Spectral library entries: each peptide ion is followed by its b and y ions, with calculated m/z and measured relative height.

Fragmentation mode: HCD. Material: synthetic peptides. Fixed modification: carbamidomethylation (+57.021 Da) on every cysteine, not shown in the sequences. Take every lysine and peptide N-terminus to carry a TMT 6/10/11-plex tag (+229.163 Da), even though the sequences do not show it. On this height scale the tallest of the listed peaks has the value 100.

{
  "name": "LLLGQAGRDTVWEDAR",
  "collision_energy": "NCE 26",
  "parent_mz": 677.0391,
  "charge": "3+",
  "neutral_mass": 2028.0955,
  "peakList": {"175.119": [4, "y1"], "246.156": [100, "y2"], "343.254": [3, "b1"], "361.183": [3, "y3"], "456.338": [2, "b2"], "519.835": [2, "b8++"], "569.422": [2, "b3"], "577.348": [6, "b9++"], "627.872": [1, "b10++"], "730.847": [1, "y13++"], "754.502": [1, "b5"], "770.446": [2, "b12++"], "787.390": [1, "y14++"], "834.967": [4, "b13++"], "843.932": [3, "y15++"], "876.421": [2, "y7"], "892.481": [76, "b14++"], "927.999": [2, "b15++"]}
}

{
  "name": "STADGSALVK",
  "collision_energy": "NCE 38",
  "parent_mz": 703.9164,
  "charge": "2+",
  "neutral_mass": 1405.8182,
  "peakList": {"317.202": [25, "b1"], "376.276": [100, "y1"], "418.250": [21, "b2"], "475.344": [14, "y2"], "489.287": [17, "b3"], "588.428": [13, "y3"], "604.314": [94, "b4"], "748.367": [9, "b6"], "803.519": [68, "y6"], "819.405": [9, "b7"], "918.546": [17, "y7"], "932.489": [23, "b8"], "989.583": [11, "y8"], "1031.557": [14, "b9"], "1090.631": [10, "y9"]}
}

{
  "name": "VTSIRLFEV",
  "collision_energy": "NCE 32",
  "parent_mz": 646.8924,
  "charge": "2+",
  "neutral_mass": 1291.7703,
  "peakList": {"118.086": [2, "y1"], "247.129": [6, "y2"], "329.239": [38, "b1"], "393.755": [30, "b5++"], "394.197": [4, "y3"], "430.286": [8, "b2"], "450.297": [13, "b6++"], "517.318": [11, "b3"], "523.832": [23, "b7++"], "588.353": [100, "b8++"], "630.402": [12, "b4"], "663.382": [2, "y5"], "776.466": [4, "y6"], "786.503": [3, "b5"], "863.499": [6, "y7"], "899.588": [3, "b6"], "964.546": [37, "y8"], "1046.656": [3, "b7"]}
}

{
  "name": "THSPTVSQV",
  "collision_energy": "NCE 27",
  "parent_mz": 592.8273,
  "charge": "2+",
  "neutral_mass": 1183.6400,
  "peakList": {"246.145": [25, "y2"], "326.684": [1, "b4++"], "331.218": [2, "b1"], "333.177": [41, "y3"], "377.208": [32, "b5++"], "426.742": [52, "b6++"], "432.245": [5, "y4"], "468.277": [16, "b2"], "470.258": [41, "b7++"], "534.288": [100, "b8++"], "555.309": [39, "b3"], "630.346": [14, "y6"], "652.362": [1, "b4"], "717.378": [4, "y7"], "753.409": [18, "b5"], "852.478": [62, "b6"], "939.510": [25, "b7"], "1067.568": [2, "b8"]}
}

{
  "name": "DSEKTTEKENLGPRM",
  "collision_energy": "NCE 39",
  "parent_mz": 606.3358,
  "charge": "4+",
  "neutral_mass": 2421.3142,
  "peakList": {"150.058": [12, "y1"], "345.197": [100, "b1"], "403.212": [12, "y3"], "432.229": [21, "b2"], "459.768": [26, "b4++"], "510.292": [12, "b5++"], "536.313": [21, "b8+++"], "560.816": [18, "b6++"], "561.272": [32, "b3"], "573.318": [35, "y5"], "579.328": [43, "b9+++"], "587.334": [19, "y8++"], "617.342": [94, "b10+++"], "625.337": [32, "b7++"], "651.856": [7, "y9++"], "655.037": [19, "b11+++"], "674.044": [43, "b12+++"], "687.361": [43, "y6"], "693.382": [28, "y14+++"], "702.379": [15, "y10++"], "706.395": [37, "b13+++"], "752.903": [9, "y11++"], "816.403": [13, "y7"]}
}